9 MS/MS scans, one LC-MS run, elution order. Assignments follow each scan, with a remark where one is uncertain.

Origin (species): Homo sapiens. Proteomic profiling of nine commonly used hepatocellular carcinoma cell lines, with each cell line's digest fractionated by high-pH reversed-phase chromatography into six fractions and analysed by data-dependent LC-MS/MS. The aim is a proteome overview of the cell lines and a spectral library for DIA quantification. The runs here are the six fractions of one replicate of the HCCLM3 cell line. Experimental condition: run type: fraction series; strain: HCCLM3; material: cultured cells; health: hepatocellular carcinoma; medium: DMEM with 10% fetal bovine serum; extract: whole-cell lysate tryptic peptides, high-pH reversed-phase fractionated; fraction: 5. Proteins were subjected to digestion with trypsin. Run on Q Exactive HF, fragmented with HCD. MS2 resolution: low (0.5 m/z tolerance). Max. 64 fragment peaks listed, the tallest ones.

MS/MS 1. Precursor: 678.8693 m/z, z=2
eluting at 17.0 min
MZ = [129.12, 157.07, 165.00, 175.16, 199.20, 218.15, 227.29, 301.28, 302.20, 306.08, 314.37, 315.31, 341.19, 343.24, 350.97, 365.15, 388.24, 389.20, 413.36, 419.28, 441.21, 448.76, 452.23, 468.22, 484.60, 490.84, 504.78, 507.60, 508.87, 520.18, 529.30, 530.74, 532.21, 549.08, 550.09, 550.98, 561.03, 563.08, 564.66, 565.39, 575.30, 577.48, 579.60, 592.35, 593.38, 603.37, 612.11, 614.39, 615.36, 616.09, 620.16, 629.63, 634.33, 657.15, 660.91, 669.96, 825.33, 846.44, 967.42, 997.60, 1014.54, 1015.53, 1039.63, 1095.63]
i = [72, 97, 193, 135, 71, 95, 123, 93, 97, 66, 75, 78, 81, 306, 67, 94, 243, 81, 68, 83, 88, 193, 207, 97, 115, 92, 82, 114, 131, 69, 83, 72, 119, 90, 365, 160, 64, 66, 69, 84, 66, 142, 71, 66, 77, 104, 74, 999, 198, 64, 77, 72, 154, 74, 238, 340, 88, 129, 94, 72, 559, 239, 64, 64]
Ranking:
  VSRPATAAAAAAGSR | 99%
Calculated monoisotopic mass: 1355.7270 Da; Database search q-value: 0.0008; Protein match: ATP-dependent RNA helicase DHX29 (DHX29, Q7Z478)
Interpreted peaks: 175.16 -> y1, 532.21 -> y6, 603.37 -> y7, 846.44 -> y10, 1014.54 -> y12, 343.24 -> b3, 825.33 -> b9, 413.36 -> b9^2, 448.76 -> b10^2, 967.42 -> b11, 1095.63 -> b13, 157.07 -> y1-H2O, 997.60 -> y12-NH3, 315.31 -> a3, 302.20 -> y3-NH3 or y7^2, 669.96 -> prec-H2O^2, 1015.53 -> y12 iso1

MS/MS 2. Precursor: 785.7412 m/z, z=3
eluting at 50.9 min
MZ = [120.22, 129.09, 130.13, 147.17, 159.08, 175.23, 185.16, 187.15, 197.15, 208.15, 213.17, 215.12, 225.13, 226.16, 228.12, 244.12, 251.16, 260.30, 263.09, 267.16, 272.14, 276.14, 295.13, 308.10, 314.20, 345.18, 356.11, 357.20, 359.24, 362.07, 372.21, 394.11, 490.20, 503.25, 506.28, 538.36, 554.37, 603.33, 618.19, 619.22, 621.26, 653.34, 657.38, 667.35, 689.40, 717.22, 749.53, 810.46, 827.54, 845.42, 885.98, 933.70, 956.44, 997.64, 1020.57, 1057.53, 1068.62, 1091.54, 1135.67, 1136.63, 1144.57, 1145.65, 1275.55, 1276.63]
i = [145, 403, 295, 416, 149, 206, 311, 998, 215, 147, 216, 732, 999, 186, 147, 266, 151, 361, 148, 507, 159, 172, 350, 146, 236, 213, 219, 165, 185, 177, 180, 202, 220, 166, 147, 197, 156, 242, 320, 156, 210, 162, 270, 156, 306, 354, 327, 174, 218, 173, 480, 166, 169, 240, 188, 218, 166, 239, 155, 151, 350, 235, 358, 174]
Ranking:
  TIVLASPGWTTHSISDGKDLEK | 90%
Calculated monoisotopic mass: 2354.2118 Da; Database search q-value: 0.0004; Protein match: Prostaglandin reductase 1 (PTGR1, Q14914)
Interpreted peaks: 147.17 -> y1, 276.14 -> y2, 689.40 -> y6, 345.18 -> y6^2, 1091.54 -> y10, 885.98 -> y16^2, 215.12 -> b2, 314.20 -> b3, 618.19 -> b18^3, 129.09 -> y1-H2O, 372.21 -> y3-NH3, 197.15 -> b2-H2O, 667.35 -> b13-H2O^2, 187.15 -> a2, 159.08 -> imm(W)

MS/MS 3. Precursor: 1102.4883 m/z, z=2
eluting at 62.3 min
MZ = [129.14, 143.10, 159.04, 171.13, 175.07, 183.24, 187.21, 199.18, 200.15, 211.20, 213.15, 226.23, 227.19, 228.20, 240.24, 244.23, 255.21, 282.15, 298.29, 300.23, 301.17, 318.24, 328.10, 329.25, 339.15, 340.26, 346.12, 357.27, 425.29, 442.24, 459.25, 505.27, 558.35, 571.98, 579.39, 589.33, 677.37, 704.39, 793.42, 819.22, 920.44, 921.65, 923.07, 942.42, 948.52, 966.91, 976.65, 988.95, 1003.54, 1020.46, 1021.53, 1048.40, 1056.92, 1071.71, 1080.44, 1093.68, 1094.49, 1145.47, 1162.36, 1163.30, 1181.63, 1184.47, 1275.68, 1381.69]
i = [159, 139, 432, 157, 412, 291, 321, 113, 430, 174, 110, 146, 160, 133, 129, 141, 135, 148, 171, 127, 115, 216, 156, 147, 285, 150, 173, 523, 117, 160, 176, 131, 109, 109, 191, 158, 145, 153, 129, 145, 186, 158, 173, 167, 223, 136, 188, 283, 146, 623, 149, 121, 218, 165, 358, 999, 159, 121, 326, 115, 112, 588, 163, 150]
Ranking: no peptide assigned

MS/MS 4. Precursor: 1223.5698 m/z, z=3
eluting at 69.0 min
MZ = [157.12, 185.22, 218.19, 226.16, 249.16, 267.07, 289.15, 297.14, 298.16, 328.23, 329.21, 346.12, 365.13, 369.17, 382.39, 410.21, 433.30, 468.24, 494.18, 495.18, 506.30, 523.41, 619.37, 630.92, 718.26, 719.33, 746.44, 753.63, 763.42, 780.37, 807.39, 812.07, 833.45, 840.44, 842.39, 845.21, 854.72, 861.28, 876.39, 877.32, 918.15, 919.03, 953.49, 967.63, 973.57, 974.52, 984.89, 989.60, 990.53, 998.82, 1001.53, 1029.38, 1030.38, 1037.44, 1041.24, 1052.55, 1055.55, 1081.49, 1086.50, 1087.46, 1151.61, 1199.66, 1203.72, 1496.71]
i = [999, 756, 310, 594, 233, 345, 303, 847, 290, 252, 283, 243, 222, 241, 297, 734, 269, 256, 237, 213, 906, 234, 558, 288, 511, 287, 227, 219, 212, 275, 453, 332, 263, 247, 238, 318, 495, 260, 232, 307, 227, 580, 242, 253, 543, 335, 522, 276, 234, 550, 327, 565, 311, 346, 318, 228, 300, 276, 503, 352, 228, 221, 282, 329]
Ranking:
  AIVDC[+57.0215]GFEHPSEVQHEC[+57.0215]IPQAILGM[+15.9949]DVLC[+57.0215]QAK with an M+1 precursor | 70%
  AIVDC[+57.0215]GFEHPSEVQ[+0.9840]HEC[+57.0215]IPQAILGM[+15.9949]DVLC[+57.0215]QAK | 20%
Interpreted peaks under the best match: 218.19 -> y2, 346.12 -> y3, 506.30 -> y4, 619.37 -> y5, 718.26 -> y6, 833.45 -> y7, 1037.44 -> y9, 780.37 -> y14^2, 1199.66 -> y31^3, 185.22 -> b2, 763.42 -> b7, 382.39 -> b7^2, 1029.38 -> b9, 998.82 -> b17^2, 840.44 -> b22^3, 328.23 -> y3-H2O, 329.21 -> y3-NH3, 989.60 -> b17-H2O^2, 157.12 -> a2, 719.33 -> y6 iso1, 1030.38 -> b9 iso1

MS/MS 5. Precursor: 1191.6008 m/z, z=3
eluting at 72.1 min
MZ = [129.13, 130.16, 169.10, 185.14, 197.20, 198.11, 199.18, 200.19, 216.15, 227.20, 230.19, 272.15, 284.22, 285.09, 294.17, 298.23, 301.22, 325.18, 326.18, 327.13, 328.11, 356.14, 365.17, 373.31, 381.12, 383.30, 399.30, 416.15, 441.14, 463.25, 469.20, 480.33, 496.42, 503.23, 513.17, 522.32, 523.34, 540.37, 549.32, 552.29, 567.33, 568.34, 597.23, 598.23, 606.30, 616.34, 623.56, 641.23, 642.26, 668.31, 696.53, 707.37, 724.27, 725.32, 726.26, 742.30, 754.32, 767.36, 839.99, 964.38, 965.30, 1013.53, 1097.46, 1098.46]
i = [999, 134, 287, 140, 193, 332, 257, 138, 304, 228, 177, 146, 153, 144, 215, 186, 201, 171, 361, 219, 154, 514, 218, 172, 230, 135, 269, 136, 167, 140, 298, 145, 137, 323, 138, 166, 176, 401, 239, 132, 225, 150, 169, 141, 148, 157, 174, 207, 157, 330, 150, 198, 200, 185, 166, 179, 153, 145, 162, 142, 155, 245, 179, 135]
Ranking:
  QSKPVTTPEEIAQVATISANGDKEIGN[+0.9840]IISDAM[+15.9949]K | 60%
  QSKPVTTPEEIAQVATISAN[+0.9840]GDKEIGNIISDAM[+15.9949]K | 15%
Interpreted peaks under the best match: 294.17 -> y2, 365.17 -> y3, 480.33 -> y4, 567.33 -> y5, 284.22 -> y5^2, 668.31 -> y12^2, 216.15 -> b2, 540.37 -> b5, 129.13 -> y1-H2O, 463.25 -> y4-NH3, 198.11 -> b2-H2O, 326.18 -> b3-H2O, 522.32 -> b5-H2O, 523.34 -> b5-NH3, 549.32 -> b10^2 or y5-H2O

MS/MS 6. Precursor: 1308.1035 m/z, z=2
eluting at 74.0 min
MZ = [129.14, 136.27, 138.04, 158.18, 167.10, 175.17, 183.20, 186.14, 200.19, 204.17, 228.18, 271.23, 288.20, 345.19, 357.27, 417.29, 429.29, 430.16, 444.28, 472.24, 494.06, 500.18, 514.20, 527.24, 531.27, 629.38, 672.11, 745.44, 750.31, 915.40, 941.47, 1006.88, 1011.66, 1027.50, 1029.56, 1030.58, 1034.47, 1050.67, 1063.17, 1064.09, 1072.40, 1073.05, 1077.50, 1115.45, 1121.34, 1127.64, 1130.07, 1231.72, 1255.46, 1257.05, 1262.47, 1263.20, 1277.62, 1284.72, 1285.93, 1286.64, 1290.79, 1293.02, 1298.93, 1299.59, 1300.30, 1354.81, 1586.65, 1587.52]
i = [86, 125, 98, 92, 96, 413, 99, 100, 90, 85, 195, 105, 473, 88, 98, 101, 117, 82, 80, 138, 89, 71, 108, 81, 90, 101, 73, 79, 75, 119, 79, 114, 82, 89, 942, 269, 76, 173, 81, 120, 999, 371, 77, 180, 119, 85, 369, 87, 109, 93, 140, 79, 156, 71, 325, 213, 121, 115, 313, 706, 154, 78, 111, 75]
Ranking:
  LNEDMAC[+57.0215]SVAGITSDANVLTNELR, carrying a sodium ion in place of a proton (+21.982 Da) at an undetermined site | 40%
Interpreted peaks: 175.17 -> y1, 288.20 -> y2, 417.29 -> y3, 531.27 -> y4, 745.44 -> y6, 1029.56 -> y9, 1354.81 -> y12, 1072.40 -> y20^2, 1130.07 -> y21^2, 228.18 -> b2, 357.27 -> b3, 472.24 -> b4, 1586.65 -> b15, 158.18 -> y1-NH3, 271.23 -> y2-NH3, 514.20 -> y4-NH3, 941.47 -> y8-NH3, 1011.66 -> y9-H2O, 200.19 -> a2, 444.28 -> a4, 1299.59 -> prec-H2O^2, 1030.58 -> y9 iso1, 1587.52 -> b15 iso1

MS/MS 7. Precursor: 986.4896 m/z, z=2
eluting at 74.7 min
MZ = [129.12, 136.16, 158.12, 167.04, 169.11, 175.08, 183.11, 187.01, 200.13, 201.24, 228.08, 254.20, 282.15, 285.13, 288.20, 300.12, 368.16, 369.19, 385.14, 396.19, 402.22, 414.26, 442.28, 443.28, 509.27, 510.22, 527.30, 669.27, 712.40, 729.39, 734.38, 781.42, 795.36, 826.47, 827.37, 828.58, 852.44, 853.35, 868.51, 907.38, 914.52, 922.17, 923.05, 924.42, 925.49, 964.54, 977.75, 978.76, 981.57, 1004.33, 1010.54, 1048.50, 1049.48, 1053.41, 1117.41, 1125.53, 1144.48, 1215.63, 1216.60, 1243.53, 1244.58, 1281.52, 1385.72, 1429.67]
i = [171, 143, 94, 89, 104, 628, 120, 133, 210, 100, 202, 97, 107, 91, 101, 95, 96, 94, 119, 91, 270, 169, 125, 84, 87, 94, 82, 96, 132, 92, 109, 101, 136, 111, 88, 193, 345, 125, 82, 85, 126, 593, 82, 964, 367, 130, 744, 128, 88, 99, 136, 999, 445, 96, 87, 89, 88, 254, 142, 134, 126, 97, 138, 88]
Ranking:
  EGINIFLDGYVPTENLR with a sodium ion in place of a proton (+21.982 Da); the site is not settled | 90%
Protein match: ATP-binding cassette sub-family E member 1 (ABCE1, P61221)
Interpreted peaks: 175.08 -> y1, 288.20 -> y2, 402.22 -> y3, 729.39 -> y6, 1048.50 -> y9, 922.17 -> y16^2, 187.01 -> b2, 300.12 -> b3, 414.26 -> b4, 527.30 -> b5, 924.42 -> b8, 981.57 -> b9, 1144.48 -> b10, 1243.53 -> b11, 158.12 -> y1-NH3, 169.11 -> b2-H2O, 282.15 -> b3-H2O, 396.19 -> b4-H2O, 509.27 -> b5-H2O, 510.22 -> b5-NH3, 907.38 -> b8-NH3, 977.75 -> prec-H2O^2, 136.16 -> imm(Y), 925.49 -> b8 iso1, 1049.48 -> y9 iso1, 1244.58 -> b11 iso1

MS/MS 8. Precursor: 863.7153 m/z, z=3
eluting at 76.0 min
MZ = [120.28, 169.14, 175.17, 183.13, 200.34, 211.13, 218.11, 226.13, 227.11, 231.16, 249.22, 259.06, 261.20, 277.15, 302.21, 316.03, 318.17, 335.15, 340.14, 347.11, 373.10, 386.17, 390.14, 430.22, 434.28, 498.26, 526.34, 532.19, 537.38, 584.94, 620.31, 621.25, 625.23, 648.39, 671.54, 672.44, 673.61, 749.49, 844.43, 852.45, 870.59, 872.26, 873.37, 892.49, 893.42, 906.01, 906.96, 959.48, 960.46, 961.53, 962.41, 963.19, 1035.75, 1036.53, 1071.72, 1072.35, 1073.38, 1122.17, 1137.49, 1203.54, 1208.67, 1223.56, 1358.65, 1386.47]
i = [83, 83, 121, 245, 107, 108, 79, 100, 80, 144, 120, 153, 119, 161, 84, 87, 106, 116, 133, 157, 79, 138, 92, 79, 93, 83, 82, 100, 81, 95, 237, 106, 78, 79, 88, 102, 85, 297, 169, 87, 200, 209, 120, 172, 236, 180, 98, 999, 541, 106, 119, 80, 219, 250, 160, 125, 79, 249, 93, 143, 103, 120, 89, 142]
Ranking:
  C[+57.0215]GETAFIAPQC[+57.0215]EMIPIEWVC[+57.0215]R with a sodium ion in place of a proton (+21.982 Da) (unlocalised) | 90%
Protein match: Bifunctional phosphoribosylaminoimidazole carboxylase/phosphoribosylaminoimidazole succinocarboxamide synthetase (PAICS, P22234)
Interpreted peaks: 175.17 -> y1, 335.15 -> y2, 434.28 -> y3, 620.31 -> y4, 749.49 -> y5, 959.48 -> y7, 1072.35 -> y8, 1203.54 -> y9, 870.59 -> y13^2, 906.01 -> y14^2, 962.41 -> y15^2, 1071.72 -> y17^2, 1122.17 -> y18^2, 218.11 -> b2, 347.11 -> b3, 1386.47 -> b12, 318.17 -> y2-NH3, 844.43 -> y6-H2O, 430.22 -> b4-H2O, 648.39 -> b6-H2O, 120.28 -> imm(F), 621.25 -> y4 iso1, 960.46 -> y7 iso1, 1073.38 -> y8 iso1

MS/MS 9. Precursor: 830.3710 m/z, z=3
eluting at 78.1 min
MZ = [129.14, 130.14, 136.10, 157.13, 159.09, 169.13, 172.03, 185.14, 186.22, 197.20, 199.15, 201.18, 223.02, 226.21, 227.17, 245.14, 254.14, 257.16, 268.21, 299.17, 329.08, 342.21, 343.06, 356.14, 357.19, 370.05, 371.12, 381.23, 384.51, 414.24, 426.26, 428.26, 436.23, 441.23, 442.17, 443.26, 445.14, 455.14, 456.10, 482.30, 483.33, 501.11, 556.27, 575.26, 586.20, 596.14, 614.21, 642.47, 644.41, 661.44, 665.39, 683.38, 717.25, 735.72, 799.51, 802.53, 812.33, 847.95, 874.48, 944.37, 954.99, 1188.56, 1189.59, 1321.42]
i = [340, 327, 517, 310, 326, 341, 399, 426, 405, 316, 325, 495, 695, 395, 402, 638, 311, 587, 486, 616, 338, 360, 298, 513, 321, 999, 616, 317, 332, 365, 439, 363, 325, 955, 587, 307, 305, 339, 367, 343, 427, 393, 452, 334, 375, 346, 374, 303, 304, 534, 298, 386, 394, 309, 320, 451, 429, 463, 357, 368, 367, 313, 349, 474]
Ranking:
  AGGIETIANEYSDRC[+57.0215]TPAC[+57.0215]ISFG | 90%
Calculated monoisotopic mass: 2488.0999 Da; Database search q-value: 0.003; Protein match: Heat shock 70 kDa protein 4 (HSPA4, P34932)
Interpreted peaks: 223.02 -> y2, 129.14 -> b2, 299.17 -> b4, 428.26 -> b5, 1321.42 -> b13, 661.44 -> b13^2, 642.47 -> y11^2 or b7, 136.10 -> imm(Y)